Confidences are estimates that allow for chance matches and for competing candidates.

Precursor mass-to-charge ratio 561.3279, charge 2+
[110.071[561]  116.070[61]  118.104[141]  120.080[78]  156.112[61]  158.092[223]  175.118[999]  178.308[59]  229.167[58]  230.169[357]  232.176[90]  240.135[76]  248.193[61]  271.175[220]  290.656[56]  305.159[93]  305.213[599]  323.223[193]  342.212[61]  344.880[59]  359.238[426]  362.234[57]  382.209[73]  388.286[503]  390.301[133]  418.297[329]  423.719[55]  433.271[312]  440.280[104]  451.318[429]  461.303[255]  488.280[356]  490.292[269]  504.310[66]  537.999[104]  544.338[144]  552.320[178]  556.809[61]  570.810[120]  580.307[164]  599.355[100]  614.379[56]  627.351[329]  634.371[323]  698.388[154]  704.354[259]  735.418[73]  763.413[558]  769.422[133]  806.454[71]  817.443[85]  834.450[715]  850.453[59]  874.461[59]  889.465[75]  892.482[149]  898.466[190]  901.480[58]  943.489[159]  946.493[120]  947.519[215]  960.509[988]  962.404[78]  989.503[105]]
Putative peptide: [+304.2071]-LSEEAIR
Confidence: 80%
Runners-up: [+304.2071]-ISEEALR, 10%
Mass alone cannot separate the I and L versions.
Measured neutral mass: 1120.641 Da
Peak assignments (first sequence): y1 = 175.12; y3 = 359.24; y4 = 488.28; y6 = 704.35; b1 = 418.30; b3 = 634.37; b4 = 763.41; b5 = 834.45; y1-NH3 = 158.09; y2-NH3 = 271.18; y3-NH3 = 342.21; a1 = 390.30; a4 = 735.42; a5 = 806.45; precursor-H2O++ = 552.32; cleaved tag = 305.21

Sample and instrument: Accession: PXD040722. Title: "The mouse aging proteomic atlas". The sample comes from Mus musculus. Conditions of this sample: strain: C57BL/6J; genotype: wild type; mixed in run: ages 6, 15, 24 and 30 months. The digest was prepared with trypsin. The instrument was Orbitrap Fusion Lumos.